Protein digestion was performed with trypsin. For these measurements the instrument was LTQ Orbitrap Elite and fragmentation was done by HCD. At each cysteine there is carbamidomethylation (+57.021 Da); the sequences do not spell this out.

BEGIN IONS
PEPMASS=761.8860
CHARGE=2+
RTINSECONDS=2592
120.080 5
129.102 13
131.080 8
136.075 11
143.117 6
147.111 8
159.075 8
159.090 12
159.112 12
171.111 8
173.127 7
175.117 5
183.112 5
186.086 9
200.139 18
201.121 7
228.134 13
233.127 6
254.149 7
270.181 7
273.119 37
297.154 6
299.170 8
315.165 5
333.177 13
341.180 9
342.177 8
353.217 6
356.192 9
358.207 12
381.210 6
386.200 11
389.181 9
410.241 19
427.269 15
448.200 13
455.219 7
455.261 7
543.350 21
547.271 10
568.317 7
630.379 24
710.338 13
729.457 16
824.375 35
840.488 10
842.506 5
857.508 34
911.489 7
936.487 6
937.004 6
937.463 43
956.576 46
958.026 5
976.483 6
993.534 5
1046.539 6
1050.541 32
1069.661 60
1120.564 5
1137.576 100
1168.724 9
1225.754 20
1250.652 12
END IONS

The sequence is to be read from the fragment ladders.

For precursor m/z 761.8860 and charge 2+: neutral mass 1521.757 Da.

Beginning at water plus a proton (19.018), read the y ions from the C-terminus:
y1 147.111: +128.093 = K
y(n) 333.177: +186.066 = possibly W, or A + D, or E + G (order not shown)
y(n) 448.200: +115.023 = D
y(n) 547.271: +99.071 = V
y(n) 710.338: +163.067 = Y
y(n) 824.375: +114.037 = N
y(n) 937.463: +113.088 = L/I
y(n) 1050.541: +113.078 = L/I
y(n) 1137.576: +87.035 = S
y(n) 1250.652: +113.076 = L/I
Taking the last y ion from MH+ leaves 272.11 = an open gap

b ions read from the N-terminal end; the starting point is a proton (1.007):
b2 159.075: +158.068 = possibly A + S, or G + T (order not shown)
b3 273.119: +114.044 = N
b4 386.200: +113.081 = L/I

Combined: <gap 158.068>NLSLLNYVD<gap 186.066>K. These steps give only the mass of each gap. Each L may be isoleucine.

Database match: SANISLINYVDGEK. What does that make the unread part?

- SA: calculated 158.069, observed 158.068
- GE: calculated 186.064, observed 186.066
Whole peptide: calculated 1521.767 Da, measured 1521.757.

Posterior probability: 0.99
Fragment assignments:
* 147.11 = y(1)
* 333.18 = y(3)
* 448.20 = y(4)
* 547.27 = y(5)
* 710.34 = y(6)
* 824.38 = y(7)
* 937.46 = y(8)
* 1050.54 = y(9)
* 1137.58 = y(10)
* 1250.65 = y(11)
* 159.08 = b(2)
* 273.12 = b(3)
* 386.20 = b(4)
* 129.10 = y(1)-18
* 315.17 = y(3)-18
* 1120.56 = y(10)-17
* 455.22 = b(5)-18
* 568.32 = b(6)-18
* 131.08 = a(2)
* 358.21 = a(4)
* 173.13 = int. IS-28
* 183.11 = int. IS-18
* 186.09 = int. AN
* 200.14 = int. NI-28
* 201.12 = int. IS
* 228.13 = int. NI
* 136.08 = imm(Y)
Probably co-isolated: LGQGVLVQVSPSLVK, 2+, precursor 762.46. Ions: b(2) 171.11, b(3) 299.17, b(4) 356.19, b(5) 455.26, y(5) 543.35, y(6) 630.38, y(8) 857.51, y(9) 956.58, y(10) 1069.66, y(11) 1168.72, y(12) 1225.75